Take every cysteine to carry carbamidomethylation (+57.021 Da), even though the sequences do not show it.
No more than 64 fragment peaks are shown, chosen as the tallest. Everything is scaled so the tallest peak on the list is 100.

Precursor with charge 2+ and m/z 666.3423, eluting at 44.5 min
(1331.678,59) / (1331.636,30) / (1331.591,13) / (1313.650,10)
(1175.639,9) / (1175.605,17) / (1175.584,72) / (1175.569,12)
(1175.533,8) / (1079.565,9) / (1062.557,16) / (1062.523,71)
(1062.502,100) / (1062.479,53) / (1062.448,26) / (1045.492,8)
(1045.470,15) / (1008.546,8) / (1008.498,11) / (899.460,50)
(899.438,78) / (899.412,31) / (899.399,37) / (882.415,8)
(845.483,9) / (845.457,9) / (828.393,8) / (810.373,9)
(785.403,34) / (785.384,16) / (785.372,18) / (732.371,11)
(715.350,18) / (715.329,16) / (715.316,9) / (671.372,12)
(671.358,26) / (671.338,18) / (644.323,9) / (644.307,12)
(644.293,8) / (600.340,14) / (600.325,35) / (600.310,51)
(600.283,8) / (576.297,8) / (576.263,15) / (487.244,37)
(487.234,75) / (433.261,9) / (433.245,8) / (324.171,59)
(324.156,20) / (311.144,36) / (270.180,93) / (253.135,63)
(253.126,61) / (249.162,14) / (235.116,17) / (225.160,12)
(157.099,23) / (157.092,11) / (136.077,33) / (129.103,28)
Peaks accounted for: a2 (129.103), imm(Y) (136.077), b2 (157.099), y2 (253.126), b3 (270.180), y3 (324.171), b4 (433.245), y4 (487.234), y5 (600.310), b6-NH3 (644.307), y6 (671.358), b7-NH3 (715.350), b7 (732.371), y7 (785.403), b8 (845.457), y8-NH3 (882.415), y8 (899.438), b9 (1008.498), y9-NH3 (1045.470), y9 (1062.502), b10-NH3 (1062.523), b10 (1079.565), y10 (1175.584), parent (1331.678)
Matches:
1) GVLYNNAIYAPH (99%)
PTMs: none
Chemical formula: C62H90N16O17
Monoisotopic mass: 1330.6670 Da
Precursor mass error: +2.3 ppm
Cleavages seen: 9 of 11
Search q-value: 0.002
Stretches of unproven order: G1-V2, P11-H12

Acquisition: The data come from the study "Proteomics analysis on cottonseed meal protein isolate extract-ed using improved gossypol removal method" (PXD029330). The origin of the sample is Gossypium hirsutum. Experimental condition: material: cottonseed meal protein isolate; treatment: gossypol removal (phosphoric acid in ethanol). The digestion used trypsin. Data were collected on TripleTOF 6600.